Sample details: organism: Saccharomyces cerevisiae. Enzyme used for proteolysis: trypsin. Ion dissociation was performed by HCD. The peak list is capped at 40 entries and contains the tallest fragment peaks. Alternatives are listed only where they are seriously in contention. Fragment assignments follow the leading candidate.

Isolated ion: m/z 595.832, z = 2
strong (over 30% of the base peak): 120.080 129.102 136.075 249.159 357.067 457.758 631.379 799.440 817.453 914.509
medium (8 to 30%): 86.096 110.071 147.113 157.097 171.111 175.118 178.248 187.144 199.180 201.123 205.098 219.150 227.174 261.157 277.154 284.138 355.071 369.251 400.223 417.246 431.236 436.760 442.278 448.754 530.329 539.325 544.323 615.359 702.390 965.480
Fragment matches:
ion	m/z
y1	147.113
y2	261.157
y4	417.246
y5	530.329
y6	631.379
y7	817.453
y8	914.509
y8 2+	457.758
b2	277.154
y1-H2O	129.102
y4-NH3	400.223
y7-H2O	799.440
y8-H2O 2+	448.754
a2	249.159
int(GV)	157.097
int(LG)	171.111
int(PW)	284.138
imm(L/I)	86.096
imm(Y)	136.075
Sequence: IYPWTLGVNK (high)
Theoretical neutral mass: 1189.6495 Da | Share of listed intensity explained: 60% | Bonds covered: 7 of 9 | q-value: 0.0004 | Measured neutral mass: 1189.649 Da